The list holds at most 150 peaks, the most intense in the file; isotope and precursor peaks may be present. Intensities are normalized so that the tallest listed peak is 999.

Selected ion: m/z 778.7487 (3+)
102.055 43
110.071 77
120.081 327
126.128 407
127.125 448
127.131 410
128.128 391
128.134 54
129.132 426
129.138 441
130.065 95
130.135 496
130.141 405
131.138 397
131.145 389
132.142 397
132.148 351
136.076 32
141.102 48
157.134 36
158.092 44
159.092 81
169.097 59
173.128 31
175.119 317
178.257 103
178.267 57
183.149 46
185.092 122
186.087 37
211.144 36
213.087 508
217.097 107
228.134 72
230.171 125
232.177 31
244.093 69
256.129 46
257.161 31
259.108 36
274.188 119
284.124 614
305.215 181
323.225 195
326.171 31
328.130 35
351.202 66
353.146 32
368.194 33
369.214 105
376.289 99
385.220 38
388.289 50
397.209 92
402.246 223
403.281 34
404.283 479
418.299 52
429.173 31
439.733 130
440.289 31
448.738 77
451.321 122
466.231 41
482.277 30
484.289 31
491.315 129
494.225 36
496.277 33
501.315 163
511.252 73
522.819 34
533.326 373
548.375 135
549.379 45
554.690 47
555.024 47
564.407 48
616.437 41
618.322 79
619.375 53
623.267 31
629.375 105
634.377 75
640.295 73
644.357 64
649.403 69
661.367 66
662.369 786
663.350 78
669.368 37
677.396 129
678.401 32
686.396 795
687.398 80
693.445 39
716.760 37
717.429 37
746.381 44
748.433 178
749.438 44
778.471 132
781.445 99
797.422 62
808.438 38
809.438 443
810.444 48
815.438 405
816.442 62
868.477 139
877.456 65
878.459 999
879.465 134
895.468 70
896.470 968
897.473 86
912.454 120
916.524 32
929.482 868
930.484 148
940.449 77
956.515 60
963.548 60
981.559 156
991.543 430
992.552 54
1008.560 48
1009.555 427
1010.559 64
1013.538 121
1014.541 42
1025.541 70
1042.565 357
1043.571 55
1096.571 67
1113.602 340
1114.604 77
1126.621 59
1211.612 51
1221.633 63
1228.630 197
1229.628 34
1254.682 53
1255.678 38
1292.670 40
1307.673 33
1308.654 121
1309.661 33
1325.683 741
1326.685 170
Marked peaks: y1 +R 175.119 | y2 +V 274.188 | y3 +Q 402.246 | y4 +V 501.315 | y5 +Q 629.375 | y6 +G 686.396 | y7 +E 815.438 | y8 +N 929.482 | y9 +L 1042.565 | y10 +A 1113.602 | y11 +D 1228.630 | y12 +P 1325.683 | y12++ 663.350 | b1 +[TMTpro]-V 404.283 | b2 +E 533.326 | b3 +E 662.369 | b4 +F 809.438 | b5 +S 896.470 | b6 +L 1009.555 | b8 +PD 1221.633 | b9 +A 1292.670 | y1-NH3 158.092 | y2-NH3 257.161 | y3-NH3 385.220 | y4-NH3 484.289 | y6-NH3 669.368 | y7-H2O 797.422 | y8-NH3 912.454 | y9-NH3 1025.541 | y10-NH3 1096.571 | y11-NH3 1211.612 | y12-H2O 1307.673 | y12-NH3 1308.654 | b3-H2O 644.357 | b5-H2O 878.459 | b6-H2O 991.543 | a1 376.289 | a3 634.377 | a4 781.445 | a5 868.477 | a6 981.559 | int(LP-CO) 183.149 | int(PD-CO) 185.092 | int(GQ) 186.087 | int(LP) 211.144 | int(PD) 213.087 | int(LN) 228.134 | int(NE) 244.093 | int(PDA) 284.124 | int(LPD) 326.171 | int(LPDA) 397.209 | int(NEGQ) 429.173 | int(PDALN) 511.252 | int(PDALNE) 640.295 | Imm-E 102.055 | Imm-F 120.081 | tag ion 305.215 | tag reporter 126.128 | tag reporter 127.125 | tag reporter 127.131 | tag reporter 128.128 | tag reporter 128.134 | tag reporter 129.132 | tag reporter 129.138 | tag reporter 130.135 | tag reporter 130.141 | tag reporter 131.138 | tag reporter 131.145 | tag reporter 132.142 | tag reporter 132.148 | y6 M+1 687.398 | b4 M+1 810.444 | y7 M+1 816.442 | b5-H2O M+1 879.465 | b5 M+1 897.473 | y8 M+1 930.484 | b6-H2O M+1 992.552 | b6 M+1 1010.559 | y9 M+1 1043.571 | y10 M+1 1114.604 | y11 M+1 1229.628 | y12-NH3 M+1 1309.661 | y12 M+1 1326.685
Call: [TMTpro]-VEEFSLPDALNEGQVQVR
Probability correct: 0.99
Formula: C96[13C]7H165N25[15N]2O34
Calculated mass: 2333.2188 Da
Precursor mass error: +2.4 ppm
Explained intensity: 82%
Bond coverage: 17 of 17
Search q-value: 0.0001
Source protein: Prostaglandin reductase 2 (Ptgr2, Q8VDQ1)
Position in protein: 25-42

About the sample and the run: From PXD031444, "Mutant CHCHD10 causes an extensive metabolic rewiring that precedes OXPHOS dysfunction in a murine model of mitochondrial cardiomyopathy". The sample analysed here came from Mus musculus. Digestion of the proteins employed trypsin. Tandem mass spectra were obtained on Orbitrap Fusion Lumos by means of HCD fragmentation.